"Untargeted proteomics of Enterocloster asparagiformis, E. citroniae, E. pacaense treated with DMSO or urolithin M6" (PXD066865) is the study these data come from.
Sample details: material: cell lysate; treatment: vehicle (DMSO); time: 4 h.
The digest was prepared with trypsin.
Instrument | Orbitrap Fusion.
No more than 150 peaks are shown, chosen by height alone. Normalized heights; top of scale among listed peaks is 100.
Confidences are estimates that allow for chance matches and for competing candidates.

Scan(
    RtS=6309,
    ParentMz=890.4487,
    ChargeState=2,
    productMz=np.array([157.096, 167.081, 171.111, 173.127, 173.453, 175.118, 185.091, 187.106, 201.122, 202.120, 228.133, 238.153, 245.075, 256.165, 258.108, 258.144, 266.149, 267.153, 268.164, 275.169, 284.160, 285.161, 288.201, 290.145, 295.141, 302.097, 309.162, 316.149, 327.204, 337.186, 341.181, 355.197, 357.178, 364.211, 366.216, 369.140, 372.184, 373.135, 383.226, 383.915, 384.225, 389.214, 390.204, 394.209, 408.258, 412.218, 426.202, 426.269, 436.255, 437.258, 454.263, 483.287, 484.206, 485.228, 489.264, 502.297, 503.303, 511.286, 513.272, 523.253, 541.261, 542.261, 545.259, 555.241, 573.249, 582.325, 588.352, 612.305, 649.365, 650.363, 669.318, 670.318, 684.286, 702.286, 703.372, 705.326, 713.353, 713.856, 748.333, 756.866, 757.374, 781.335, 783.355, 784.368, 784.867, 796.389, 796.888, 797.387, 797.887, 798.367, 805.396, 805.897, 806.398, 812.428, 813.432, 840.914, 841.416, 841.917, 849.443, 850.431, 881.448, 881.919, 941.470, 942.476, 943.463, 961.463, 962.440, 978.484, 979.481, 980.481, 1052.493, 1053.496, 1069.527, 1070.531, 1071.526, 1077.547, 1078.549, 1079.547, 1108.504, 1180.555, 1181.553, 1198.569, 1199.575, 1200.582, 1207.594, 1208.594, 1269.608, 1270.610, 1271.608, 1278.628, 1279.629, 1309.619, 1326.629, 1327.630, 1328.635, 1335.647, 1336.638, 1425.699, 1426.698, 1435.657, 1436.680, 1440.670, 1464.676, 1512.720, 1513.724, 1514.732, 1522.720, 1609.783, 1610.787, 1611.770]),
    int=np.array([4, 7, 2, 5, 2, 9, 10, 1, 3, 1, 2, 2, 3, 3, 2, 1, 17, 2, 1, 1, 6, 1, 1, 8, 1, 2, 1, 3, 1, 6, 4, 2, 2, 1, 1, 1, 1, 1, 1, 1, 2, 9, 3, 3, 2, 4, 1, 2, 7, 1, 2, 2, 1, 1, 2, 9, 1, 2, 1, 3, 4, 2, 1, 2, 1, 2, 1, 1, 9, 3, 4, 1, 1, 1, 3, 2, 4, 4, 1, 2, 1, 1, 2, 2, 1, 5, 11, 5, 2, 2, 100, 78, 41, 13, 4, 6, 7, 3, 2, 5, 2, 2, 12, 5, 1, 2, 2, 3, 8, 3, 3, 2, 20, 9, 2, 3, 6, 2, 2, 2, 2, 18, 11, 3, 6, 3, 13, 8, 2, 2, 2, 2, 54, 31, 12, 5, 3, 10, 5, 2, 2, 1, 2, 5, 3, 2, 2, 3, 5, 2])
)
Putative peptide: VAPSVGAEQEYFLVDR
Reliability: 99%
Elemental formula: C80H122N20O26
Monoisotopic mass: 1778.8839 Da
Mass error: -0.6 ppm
Share of listed intensity explained: 81%
Measured neutral mass: 1778.883 Da
Order taken from the database: none
Annotation: 157.096 internal VG; 167.081 internal PS-H2O; 171.111 b2; 175.118 y1; 185.091 internal PS; 187.106 internal SV; 228.133 internal VGA; 258.108 internal EQ; 266.149 internal PSV-H2O; 267.153 internal PSV-H2O M+1; 268.164 b3; 284.160 internal PSV; 285.161 internal PSV M+1; 290.145 y2; 327.204 a4; 337.186 b4-H2O; 341.181 internal PSVG; 355.197 b4; 357.178 internal VGAE; 372.184 y3-NH3; 389.214 y3; 412.218 internal PSVGA; 426.269 a5; 436.255 b5-H2O; 437.258 b5-H2O M+1; 454.263 b5; 502.297 y4; 503.303 y4 M+1; 511.286 b6; 541.261 internal PSVGAE; 542.261 internal PSVGAE M+1; 582.325 b7; 649.365 y5; 650.363 y5 M+1; 713.353 y12++; 713.856 y12++ M+1; 756.866 y13++; 757.374 y13++ M+1; 796.389 y14-H2O++; 796.888 y14-NH3++; 797.387 y14-NH3++ M+1; 797.887 y14-NH3++ M+2; 805.396 y14++; 805.897 y14++ M+1; 806.398 y14++ M+2; 812.428 y6; 813.432 y6 M+1; 840.914 y15++; 841.416 y15++ M+1; 841.917 y15++ M+2; 881.448 precursor-H2O++; 941.470 y7; 942.476 y7 M+1; 1052.493 y8-NH3; 1053.496 y8-NH3 M+1; 1069.527 y8; 1070.531 y8 M+1; 1071.526 y8 M+2; 1180.555 y9-H2O; 1181.553 y9-H2O M+1; 1198.569 y9; 1199.575 y9 M+1; 1200.582 y9 M+2; 1269.608 y10; 1270.610 y10 M+1; 1271.608 y10 M+2; 1326.629 y11; 1327.630 y11 M+1; 1328.635 y11 M+2; 1425.699 y12; 1426.698 y12 M+1; 1512.720 y13; 1513.724 y13 M+1; 1514.732 y13 M+2; 1609.783 y14; 1610.787 y14 M+1
Likely interfering peptide: SLDEGAEVEFDVVNGAK, charge 2, m/z 889.92; its peaks: 201.122 b2; 275.169 y3; 316.149 b3; 573.249 b6; 849.443 y8; 978.484 y9; 1077.547 y10